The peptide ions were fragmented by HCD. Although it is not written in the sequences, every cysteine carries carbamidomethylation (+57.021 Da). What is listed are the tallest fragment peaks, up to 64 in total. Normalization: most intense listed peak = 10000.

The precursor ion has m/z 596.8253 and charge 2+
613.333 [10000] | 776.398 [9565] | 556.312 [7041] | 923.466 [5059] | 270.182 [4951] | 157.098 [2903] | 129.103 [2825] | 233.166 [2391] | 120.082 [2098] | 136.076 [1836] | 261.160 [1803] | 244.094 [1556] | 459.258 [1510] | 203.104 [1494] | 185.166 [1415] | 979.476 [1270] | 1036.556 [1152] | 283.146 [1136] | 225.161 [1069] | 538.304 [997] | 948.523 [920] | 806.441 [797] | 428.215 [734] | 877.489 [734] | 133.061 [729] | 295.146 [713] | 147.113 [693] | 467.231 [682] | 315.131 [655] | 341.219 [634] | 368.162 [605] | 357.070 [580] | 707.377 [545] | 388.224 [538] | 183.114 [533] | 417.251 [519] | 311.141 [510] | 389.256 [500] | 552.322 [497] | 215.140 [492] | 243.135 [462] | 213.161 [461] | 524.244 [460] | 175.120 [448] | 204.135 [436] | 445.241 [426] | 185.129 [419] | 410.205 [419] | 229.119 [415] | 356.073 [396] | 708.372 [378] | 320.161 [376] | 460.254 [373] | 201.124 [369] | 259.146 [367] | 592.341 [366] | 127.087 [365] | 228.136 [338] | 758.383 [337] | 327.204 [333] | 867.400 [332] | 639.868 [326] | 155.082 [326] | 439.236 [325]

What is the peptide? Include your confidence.
[Carbamyl]-LLFYGPPGTGK
Assignment confidence: 99%

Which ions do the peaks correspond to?
ion	m/z
y1	147.113
y2	204.135
y5	459.258
y6	556.312
y7	613.333
y8	776.398
y9	923.466
y10	1036.556
b1	157.098
b2	270.182
b3	417.251
y6-H2O	538.304
y8-H2O	758.383
a1	129.103
a3	389.256
internal GP-CO	127.087
internal GP	155.082
internal LF-CO	233.166
internal LF	261.160
internal FY-CO	283.146
internal FY	311.141
internal FYG	368.162
internal PPGTG	410.205
F immonium	120.082
Y immonium	136.076

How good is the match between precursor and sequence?
The calculated value is m/z 596.8217, and the resulting error is +6.1 ppm.

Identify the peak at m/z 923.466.
m/z 923.466 is due to y9, that is, the last 9 residues (FYGPPGTGK), charge 1+.

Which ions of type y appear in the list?
y1, y2, y5, y6, y7, y8, y9 and y10.

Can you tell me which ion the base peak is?
The ion y7 accounts for m/z 613.333: the last 7 residues (GPPGTGK), charge 1+.